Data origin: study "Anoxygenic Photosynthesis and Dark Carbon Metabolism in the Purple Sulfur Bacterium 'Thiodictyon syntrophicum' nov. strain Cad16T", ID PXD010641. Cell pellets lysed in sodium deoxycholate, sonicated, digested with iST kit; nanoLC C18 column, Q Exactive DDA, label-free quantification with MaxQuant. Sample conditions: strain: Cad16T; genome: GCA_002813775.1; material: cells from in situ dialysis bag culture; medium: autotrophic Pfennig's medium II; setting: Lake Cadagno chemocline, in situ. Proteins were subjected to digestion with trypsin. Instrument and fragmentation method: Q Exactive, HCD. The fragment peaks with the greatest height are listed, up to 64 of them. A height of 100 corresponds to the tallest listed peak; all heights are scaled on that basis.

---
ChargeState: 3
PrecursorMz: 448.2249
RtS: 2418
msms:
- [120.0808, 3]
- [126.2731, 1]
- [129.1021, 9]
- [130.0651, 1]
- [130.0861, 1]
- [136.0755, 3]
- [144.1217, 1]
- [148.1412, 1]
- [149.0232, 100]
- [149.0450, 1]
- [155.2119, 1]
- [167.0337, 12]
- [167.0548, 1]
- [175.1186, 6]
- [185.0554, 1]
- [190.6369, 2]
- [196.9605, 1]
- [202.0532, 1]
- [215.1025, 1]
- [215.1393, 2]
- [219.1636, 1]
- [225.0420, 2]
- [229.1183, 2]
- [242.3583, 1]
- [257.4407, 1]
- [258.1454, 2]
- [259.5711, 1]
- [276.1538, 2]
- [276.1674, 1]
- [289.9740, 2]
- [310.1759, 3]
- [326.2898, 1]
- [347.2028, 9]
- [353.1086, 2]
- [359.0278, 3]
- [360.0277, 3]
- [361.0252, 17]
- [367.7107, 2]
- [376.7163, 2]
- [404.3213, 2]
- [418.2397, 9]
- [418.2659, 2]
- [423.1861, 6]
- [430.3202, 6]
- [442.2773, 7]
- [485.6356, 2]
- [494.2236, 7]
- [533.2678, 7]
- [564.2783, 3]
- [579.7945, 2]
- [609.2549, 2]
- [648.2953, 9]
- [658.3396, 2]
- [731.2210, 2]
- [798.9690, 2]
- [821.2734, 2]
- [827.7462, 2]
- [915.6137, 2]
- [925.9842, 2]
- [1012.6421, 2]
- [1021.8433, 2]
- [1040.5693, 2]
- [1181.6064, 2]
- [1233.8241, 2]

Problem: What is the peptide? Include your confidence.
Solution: QPVDAALDDAATR
Reliability: very strong

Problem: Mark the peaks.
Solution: 175.1186 [y1+], 276.1674 [y2+], 347.2028 [y3+], 418.2397 [y4+], 423.1861 [b4-NH3+], 494.2236 [b5-NH3+], 533.2678 [y5+], 564.2783 [b6-H2O+], 648.2953 [y6+]

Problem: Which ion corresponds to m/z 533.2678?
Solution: For m/z 533.2678, the assignment is y5+: the last 5 residues (DAATR), charge 1+.

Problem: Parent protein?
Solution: Maltodextrin-binding protein (THSYN_00300, A0A2K8U1U8), residues 378 to 390.

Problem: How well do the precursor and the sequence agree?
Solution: Compared with the calculated m/z (448.2248), the error amounts to +0.3 ppm.

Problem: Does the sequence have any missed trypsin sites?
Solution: No missed sites.